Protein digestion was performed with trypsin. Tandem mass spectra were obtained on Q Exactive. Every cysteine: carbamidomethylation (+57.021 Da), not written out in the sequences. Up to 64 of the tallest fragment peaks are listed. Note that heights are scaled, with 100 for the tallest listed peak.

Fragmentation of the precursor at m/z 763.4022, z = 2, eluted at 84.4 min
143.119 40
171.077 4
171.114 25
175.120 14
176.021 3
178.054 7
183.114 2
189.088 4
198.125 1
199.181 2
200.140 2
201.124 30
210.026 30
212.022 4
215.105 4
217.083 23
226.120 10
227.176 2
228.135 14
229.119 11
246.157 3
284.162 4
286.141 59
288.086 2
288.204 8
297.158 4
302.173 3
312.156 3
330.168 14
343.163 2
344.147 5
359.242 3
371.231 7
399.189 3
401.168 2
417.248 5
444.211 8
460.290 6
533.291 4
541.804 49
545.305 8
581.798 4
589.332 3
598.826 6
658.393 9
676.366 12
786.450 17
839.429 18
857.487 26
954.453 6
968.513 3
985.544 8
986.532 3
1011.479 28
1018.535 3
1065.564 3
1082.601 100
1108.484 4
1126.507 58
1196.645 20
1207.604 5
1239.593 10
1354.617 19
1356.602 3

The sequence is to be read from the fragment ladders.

With m/z 763.4022 and charge 2+, the precursor has a neutral mass of 1524.790 Da.

y series, reading in from the C-terminus, initial value water plus a proton (19.018):
y1 175.120: +156.102 = R
y2 288.204: +113.084 = L/I
y3 417.248: +129.044 = E
y4 545.305: +128.057 = Q
y5 658.393: +113.088 = L/I
y6 786.450: +128.057 = Q
y7 857.487: +71.037 = A
y8 985.544: +128.057 = Q
y9 1082.601: +97.057 = P
y10 1196.645: +114.044 = N
Spacing between the final y ion and MH+: 329.15 = a gap (residues unknown)

b ions: N-terminus first, starting mass one proton (1.007):
b2 217.083: +216.076 = a gap that may be D + T, or E + S (this step gives no order)
b3 330.168: +113.085 = L/I
b4 444.211: +114.043 = N

Combined: <gap 216.076>LNPQAQLQELR. These steps give only the mass of each gap. L is written for L/I.

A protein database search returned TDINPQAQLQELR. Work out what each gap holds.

Gap 216.076 -> TD (216.075)
Its calculated mass is 1524.790 Da, and the precursor gives 1524.790.

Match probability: 0.99
Peaks accounted for:
y1	175.120
a2	189.088
int(PQ-CO)	198.125
int(IN-CO)	200.140
int(DI-CO)	201.124
b2	217.083
int(PQ)	226.120
int(IN)	228.135
int(DI)	229.119
y2	288.204
int(PQA)	297.158
a3	302.173
b3-H2O	312.156
b3	330.168
int(DIN)	343.163
y3	417.248
b4	444.211
y9-NH3++	533.291
y9++	541.804
y4	545.305
y10++	598.826
y5	658.393
y6	786.450
y7	857.487
y8-NH3	968.513
y8	985.544
y9	1082.601
y10	1196.645
Probable co-eluting peptide: AVDIDGDYSETLAR, 2+, precursor 762.86. Ions: b2 171.114, y2 246.157, b3 286.141, y3 359.242, y4 460.290, y5 589.332, y6 676.366, y7 839.429, y8 954.453, y9 1011.479, y10 1126.507, y11 1239.593, y12 1354.617